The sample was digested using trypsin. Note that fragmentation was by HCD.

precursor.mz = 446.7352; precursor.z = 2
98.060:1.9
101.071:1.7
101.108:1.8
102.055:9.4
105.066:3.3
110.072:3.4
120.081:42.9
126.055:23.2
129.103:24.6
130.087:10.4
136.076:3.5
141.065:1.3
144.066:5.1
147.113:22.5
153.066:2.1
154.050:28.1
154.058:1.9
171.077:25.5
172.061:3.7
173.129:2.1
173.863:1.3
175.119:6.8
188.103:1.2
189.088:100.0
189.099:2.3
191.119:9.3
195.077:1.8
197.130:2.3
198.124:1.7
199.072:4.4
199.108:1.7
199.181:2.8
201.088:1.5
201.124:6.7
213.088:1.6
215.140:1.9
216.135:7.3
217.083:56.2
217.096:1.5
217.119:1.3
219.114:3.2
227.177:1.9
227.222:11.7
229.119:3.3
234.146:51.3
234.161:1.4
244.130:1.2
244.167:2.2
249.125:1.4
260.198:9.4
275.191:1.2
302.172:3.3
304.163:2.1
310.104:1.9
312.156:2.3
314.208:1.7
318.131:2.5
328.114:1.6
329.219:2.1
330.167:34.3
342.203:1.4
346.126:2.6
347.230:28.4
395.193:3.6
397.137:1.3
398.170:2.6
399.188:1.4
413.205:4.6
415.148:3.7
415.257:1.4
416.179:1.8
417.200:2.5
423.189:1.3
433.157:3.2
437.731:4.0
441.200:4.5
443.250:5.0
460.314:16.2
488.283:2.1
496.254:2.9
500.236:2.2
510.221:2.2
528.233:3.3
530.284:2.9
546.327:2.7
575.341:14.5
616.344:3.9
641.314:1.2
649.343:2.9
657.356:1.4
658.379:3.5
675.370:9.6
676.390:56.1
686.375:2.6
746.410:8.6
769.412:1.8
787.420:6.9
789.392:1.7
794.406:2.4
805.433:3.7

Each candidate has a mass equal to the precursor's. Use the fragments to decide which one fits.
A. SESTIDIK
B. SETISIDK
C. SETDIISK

Answer: C
b and y ions matched in the spectrum: 5 for A, 6 for B and 10 for C.

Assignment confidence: 99%
Identified fragments: 147.113 -> y1+, 234.146 -> y2+, 347.230 -> y3+, 460.314 -> y4+, 575.341 -> y5+, 676.390 -> y6+, 805.433 -> y7+, 217.083 -> b2+, 318.131 -> b3+, 433.157 -> b4+, 129.103 -> y1-H2O+, 130.087 -> y1-NH3+, 216.135 -> y2-H2O+, 217.119 -> y2-NH3+, 329.219 -> y3-H2O+, 658.379 -> y6-H2O+, 787.420 -> y7-H2O+, 199.072 -> b2-H2O+, 415.148 -> b4-H2O+, 528.233 -> b5-H2O+, 641.314 -> b6-H2O+, 189.088 -> a2+, 437.731 -> parent-H2O++, 173.129 -> int(IS-CO), 199.181 -> int(II-CO), 201.124 -> int(IS), 227.177 -> int(II), 229.119 -> int(DI), 312.156 -> int(TDI-H2O), 314.208 -> int(IIS), 328.114 -> int(ETD-H2O), 330.167 -> int(TDI), 342.203 -> int(DII), 346.126 -> int(ETD), 443.250 -> int(TDII), 101.108 -> immonium K, 102.055 -> immonium E